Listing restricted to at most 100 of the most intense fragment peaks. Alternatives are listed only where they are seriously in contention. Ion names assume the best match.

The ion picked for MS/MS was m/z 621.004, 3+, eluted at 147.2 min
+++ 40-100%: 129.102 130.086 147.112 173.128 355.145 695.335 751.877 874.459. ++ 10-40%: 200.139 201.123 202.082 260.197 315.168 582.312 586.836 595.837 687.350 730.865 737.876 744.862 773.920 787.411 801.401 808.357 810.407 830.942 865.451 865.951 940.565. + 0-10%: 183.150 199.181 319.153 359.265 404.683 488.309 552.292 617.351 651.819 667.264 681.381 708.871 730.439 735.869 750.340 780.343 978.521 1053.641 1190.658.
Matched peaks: no ion series assigned
Match: none found

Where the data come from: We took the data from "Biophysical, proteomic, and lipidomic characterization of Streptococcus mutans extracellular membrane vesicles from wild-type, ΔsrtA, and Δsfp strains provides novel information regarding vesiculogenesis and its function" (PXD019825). Sample source (organism): Streptococcus mutans serotype C. Conditions of this sample: material: cytoplasmic membrane; medium: Terleckyj defined medium; genotype: srtA deletion. Proteolysis: trypsin. The instrument was Q Exactive HF.